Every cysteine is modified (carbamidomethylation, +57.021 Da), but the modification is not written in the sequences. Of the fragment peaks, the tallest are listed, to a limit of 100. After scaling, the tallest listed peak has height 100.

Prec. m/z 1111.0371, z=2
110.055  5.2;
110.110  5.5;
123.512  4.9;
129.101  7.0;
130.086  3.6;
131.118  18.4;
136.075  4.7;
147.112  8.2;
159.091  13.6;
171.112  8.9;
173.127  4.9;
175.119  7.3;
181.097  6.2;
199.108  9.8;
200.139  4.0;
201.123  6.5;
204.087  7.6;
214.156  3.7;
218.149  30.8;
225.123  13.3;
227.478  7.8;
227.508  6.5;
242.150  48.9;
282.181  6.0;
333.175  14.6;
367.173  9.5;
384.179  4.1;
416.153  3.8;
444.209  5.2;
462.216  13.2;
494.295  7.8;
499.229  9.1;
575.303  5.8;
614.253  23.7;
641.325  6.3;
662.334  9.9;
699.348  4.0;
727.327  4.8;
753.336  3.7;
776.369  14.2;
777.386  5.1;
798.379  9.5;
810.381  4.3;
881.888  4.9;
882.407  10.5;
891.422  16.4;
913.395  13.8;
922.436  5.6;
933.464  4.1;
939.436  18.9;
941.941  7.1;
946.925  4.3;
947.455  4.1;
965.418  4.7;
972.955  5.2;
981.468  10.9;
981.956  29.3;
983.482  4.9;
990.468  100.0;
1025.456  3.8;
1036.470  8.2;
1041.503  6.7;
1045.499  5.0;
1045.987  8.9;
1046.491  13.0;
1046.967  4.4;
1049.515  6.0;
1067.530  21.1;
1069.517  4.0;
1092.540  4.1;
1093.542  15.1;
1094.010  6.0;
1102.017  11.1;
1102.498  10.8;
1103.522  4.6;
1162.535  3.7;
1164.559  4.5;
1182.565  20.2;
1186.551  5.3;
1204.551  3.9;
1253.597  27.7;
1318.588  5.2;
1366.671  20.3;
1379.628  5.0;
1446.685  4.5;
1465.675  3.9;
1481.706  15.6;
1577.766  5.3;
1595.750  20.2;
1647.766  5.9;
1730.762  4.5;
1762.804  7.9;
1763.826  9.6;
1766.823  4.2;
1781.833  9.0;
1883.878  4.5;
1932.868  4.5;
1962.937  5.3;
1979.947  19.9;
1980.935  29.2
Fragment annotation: 147.112 is y1+, 218.149 is y2+, 333.175 is y3+, 462.216 is y4+, 575.303 is y5+, 662.334 is y6+, 776.369 is y7+, 939.436 is y8+, 1067.530 is y9+, 1182.565 is y10+, 1253.597 is y11+, 1366.671 is y12+, 1481.706 is y13+, 1595.750 is y14+, 798.379 is y14++, 1781.833 is y15+, 891.422 is y15++, 941.941 is y16++, 1979.947 is y17+, 990.468 is y17++, 242.150 is b2+, 129.101 is y1-H2O+, 130.086 is y1-NH3+, 200.139 is y2-H2O+, 201.123 is y2-NH3+, 444.209 is y4-H2O+, 1049.515 is y9-H2O+, 1164.559 is y10-H2O+, 1763.826 is y15-H2O+, 882.407 is y15-H2O++, 981.468 is y17-H2O++, 981.956 is y17-NH3++, 1045.499 is y18-H2O++, 1045.987 is y18-NH3++, 225.123 is b2-NH3+, 214.156 is a2+, 171.112 is internal PT-CO, 181.097 is internal PT-H2O, 199.108 is internal PT, 416.153 is internal WND, 499.229 is internal PTWN, 614.253 is internal PTWND, 136.075 is imm. Y, 159.091 is imm. W, 1046.491 is y18-NH3++ iso1, 1980.935 is y17+ iso1
Candidate: LQPTWNDLADKYNSLEDAK
Assignment confidence: near certain, 99%
Mods: none
Chemical formula: C98H149N25O34
Intensity explained: 68%
Cleavages seen: 17 of 18
From protein: Thioredoxin domain-containing protein 5 (TXNDC5, A0A3Q1LUG9)
Location: 100-118
Precursor neutral mass: 2220.060 Da
Stretches of unproven order: L1-Q2

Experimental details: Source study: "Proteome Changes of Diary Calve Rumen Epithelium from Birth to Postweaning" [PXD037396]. Sample species: Bos taurus. Sample conditions: strain: Holstein; material: rumen epithelium. enzyme=trypsin. The instrument in this experiment was Q Exactive HF; ions were fragmented by HCD.